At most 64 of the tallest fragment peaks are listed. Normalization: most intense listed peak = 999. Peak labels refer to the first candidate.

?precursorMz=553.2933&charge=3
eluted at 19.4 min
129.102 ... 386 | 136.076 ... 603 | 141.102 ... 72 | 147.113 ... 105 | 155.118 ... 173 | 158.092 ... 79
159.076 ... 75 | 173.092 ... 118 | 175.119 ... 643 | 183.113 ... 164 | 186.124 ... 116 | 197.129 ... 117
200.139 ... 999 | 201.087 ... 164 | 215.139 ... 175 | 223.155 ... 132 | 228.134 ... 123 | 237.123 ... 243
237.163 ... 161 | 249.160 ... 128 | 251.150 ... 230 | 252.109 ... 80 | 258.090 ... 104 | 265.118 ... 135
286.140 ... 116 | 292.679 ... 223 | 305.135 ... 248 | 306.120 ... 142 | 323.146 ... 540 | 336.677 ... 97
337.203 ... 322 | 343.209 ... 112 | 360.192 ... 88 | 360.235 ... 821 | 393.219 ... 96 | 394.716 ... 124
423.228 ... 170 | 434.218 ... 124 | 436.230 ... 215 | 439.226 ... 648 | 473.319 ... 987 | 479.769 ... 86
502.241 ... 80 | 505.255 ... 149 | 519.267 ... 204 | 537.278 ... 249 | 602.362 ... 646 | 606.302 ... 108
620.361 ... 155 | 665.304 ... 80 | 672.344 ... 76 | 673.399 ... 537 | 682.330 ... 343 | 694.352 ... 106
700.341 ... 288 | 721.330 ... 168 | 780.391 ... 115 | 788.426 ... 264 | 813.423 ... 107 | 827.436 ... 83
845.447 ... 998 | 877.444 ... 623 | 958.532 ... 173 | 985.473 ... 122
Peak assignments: y1 at 175.12, y3 at 360.24, y4 at 473.32, y4 2+ at 237.16, y5 at 602.36, y6 at 673.40, y6 2+ at 337.20, y7 at 788.43, y7 2+ at 394.72, y8 at 845.45, y8 2+ at 423.23, y9 at 958.53, y9 2+ at 479.77, b3 at 323.15, b4 at 436.23, b5 at 537.28, b6 at 700.34, b7 at 813.42, b9 at 985.47, y3-NH3 at 343.21, y5-H2O 2+ at 292.68, y8-H2O at 827.44, b3-H2O at 305.14, b3-NH3 at 306.12, b5-H2O at 519.27, b6-H2O at 682.33, a2 at 158.09, a6 at 672.34, int. AE-CO at 173.09, int. GK at 186.12, int. LT-H2O at 197.13, int. AE at 201.09, int. LT at 215.14, int. HL-CO at 223.16, int. TY-CO at 237.12, int. HL at 251.15, int. NH at 252.11, int. TY at 265.12, int. LGD at 286.14, imm Y at 136.08
First choice: ANHLTYLGDAEIGKR
ID confidence: 0.99
Modifications: none
Elemental formula: C72H116N22O23
Calculated mass: 1656.8584 Da
Mass error: -0.2 ppm
Share of listed intensity explained: 69%
Taxon: Aliivibrio salmonicida
Another precursor seems to contribute: INHTVELEDTAC[+57.0215]VR [z=3] - b2 at 228.13, y3 at 434.22, y4 at 505.26, y5 at 606.30, b6 at 694.35, y6 at 721.33

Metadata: Taxonomy: Aliivibrio salmonicida LFI1238. Proteolytic enzyme: trypsin. Tandem mass spectra were obtained on Q Exactive by means of HCD fragmentation.